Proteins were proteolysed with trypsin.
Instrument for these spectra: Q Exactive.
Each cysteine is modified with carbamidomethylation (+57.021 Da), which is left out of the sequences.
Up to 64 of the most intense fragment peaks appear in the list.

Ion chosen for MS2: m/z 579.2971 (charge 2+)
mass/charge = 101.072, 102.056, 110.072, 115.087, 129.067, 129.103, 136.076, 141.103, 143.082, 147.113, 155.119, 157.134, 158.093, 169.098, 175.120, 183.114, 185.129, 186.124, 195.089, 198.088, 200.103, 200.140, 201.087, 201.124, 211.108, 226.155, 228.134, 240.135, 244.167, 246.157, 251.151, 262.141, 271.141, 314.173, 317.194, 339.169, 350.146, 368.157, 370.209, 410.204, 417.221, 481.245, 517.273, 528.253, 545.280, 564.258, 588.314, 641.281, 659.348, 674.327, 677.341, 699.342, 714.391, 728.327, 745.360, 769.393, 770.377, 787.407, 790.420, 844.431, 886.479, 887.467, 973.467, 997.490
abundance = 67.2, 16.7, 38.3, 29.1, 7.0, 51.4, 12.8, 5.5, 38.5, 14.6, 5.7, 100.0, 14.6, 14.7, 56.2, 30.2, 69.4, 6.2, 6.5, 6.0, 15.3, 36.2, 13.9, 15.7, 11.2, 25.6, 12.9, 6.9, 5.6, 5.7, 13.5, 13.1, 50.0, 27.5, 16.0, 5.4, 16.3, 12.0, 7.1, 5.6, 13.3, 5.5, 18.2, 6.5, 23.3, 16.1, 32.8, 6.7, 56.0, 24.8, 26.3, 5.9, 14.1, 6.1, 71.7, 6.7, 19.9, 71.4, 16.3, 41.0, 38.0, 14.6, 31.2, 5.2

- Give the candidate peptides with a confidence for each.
  ALEVAEQQNR
Confidence: secure

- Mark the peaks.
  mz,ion
157.134,a2
745.360,y6
185.129,b2
101.072,imm Q
175.120,y1
844.431,y7
973.467,y8
314.173,b3
674.327,y5
545.280,y4
102.056,imm E
158.093,y1-17
417.221,y3
528.253,y4-17
728.327,y6-17

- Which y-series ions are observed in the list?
  y1, y3, y4, y5, y6, y7 and y8.

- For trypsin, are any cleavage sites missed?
  No site was missed.

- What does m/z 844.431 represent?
  What appears at m/z 844.431 is y7, namely the last 7 residues (VAEQQNR), charge 1+.

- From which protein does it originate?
  Small nuclear ribonucleoprotein U (NCU08034, Q7SAK7), residues 120 to 129.